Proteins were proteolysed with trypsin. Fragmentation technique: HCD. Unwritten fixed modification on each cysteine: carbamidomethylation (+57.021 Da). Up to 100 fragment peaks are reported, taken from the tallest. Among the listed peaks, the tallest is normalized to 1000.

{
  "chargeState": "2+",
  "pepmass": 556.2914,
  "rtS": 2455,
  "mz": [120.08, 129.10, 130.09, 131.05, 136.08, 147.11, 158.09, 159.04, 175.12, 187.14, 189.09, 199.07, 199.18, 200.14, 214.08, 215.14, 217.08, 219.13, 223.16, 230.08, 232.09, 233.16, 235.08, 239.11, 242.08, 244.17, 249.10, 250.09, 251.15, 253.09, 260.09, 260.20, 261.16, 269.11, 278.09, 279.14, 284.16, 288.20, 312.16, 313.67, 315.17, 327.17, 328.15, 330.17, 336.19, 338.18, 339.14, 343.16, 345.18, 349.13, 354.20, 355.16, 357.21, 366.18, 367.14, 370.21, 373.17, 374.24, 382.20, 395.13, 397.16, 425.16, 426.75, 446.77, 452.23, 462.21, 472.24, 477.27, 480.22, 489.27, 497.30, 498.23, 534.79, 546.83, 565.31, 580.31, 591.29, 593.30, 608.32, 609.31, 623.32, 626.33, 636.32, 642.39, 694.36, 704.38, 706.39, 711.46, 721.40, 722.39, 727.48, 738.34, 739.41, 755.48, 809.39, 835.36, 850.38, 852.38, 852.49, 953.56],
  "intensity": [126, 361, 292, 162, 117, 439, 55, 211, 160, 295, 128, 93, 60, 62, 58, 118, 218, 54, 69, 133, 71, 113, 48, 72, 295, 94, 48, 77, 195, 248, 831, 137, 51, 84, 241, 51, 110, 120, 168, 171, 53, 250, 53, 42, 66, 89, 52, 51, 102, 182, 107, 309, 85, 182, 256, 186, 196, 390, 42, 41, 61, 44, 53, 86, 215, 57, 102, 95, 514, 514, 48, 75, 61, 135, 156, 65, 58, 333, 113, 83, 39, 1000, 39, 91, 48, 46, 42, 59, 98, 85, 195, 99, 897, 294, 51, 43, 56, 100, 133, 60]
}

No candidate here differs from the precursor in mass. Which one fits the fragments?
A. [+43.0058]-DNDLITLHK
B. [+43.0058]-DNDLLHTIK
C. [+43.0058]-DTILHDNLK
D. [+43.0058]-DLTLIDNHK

Choice C, [+43.0058]-DTILHDNLK. Matches among the b and y ions: 4 for A, 6 for B, 17 for C and 9 for D.

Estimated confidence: confident
Marked peaks: y1-H2O 129.10, y1-NH3 130.09, a1 131.05, y1 147.11, b1 159.04, int TI-CO 187.14, int TI 215.14, int LH-CO 223.16, int DN 230.08, a2 232.09, b2-H2O 242.08, int LH 251.15, int HD 253.09, b2 260.09, y2 260.20, y5++ 313.67, int DNL 343.16, a3 345.18, b3-H2O 355.16, y3-NH3 357.21, int LHD 366.18, int HDN 367.14, y6++ 370.21, b3 373.17, y3 374.24, y7++ 426.75, y4-NH3 472.24, y8++ 477.27, int LHDN 480.22, y4 489.27, y5-H2O 608.32, b5 623.32, y5 626.33, y6-H2O 721.40, y6-NH3 722.39, b6 738.34, y6 739.41, b7-NH3 835.36, b7 852.38, y7 852.49